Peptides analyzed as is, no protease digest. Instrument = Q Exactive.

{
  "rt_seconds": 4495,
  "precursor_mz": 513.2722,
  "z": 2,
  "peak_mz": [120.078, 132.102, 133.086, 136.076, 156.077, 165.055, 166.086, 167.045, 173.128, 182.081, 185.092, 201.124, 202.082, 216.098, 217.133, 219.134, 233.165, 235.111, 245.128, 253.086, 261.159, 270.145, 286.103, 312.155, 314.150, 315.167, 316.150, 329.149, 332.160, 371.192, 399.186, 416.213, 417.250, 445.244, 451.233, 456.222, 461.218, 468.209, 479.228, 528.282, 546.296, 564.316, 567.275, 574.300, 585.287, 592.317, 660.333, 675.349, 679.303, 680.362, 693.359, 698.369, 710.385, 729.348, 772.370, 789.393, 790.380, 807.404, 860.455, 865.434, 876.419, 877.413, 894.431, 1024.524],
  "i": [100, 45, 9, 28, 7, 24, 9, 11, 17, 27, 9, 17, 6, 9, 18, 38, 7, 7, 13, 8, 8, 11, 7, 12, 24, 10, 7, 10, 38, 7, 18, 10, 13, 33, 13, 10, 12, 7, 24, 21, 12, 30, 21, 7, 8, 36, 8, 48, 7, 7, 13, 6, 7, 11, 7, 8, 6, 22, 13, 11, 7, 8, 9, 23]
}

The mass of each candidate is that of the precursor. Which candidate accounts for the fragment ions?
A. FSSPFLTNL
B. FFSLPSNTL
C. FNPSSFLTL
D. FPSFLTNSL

Choice D, FPSFLTNSL. b and y ions matched: 3 for A, 3 for B, 2 for C and 9 for D.

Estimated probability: 95%
Peak assignments: y1 (132.102), internal PS (185.092), y2-H2O (201.124), internal NS (202.082), internal TN (216.098), a2 (217.133), y2 (219.134), internal FL-CO (233.165), b2 (245.128), internal FL (261.159), b3-H2O (314.150), y3-H2O (315.167), y3-NH3 (316.150), b3 (332.160), y4-H2O (416.213), internal PSFL (445.244), a4 (451.233), b4-H2O (461.218), b4 (479.228), a5 (564.316), b5-H2O (574.300), b5 (592.317), internal PSFLTN (660.333), b6-H2O (675.349), b6 (693.359), b7-H2O (789.393), b7-NH3 (790.380), b7 (807.404), y8-H2O (860.455), b8-H2O (876.419), b8-NH3 (877.413), b8 (894.431)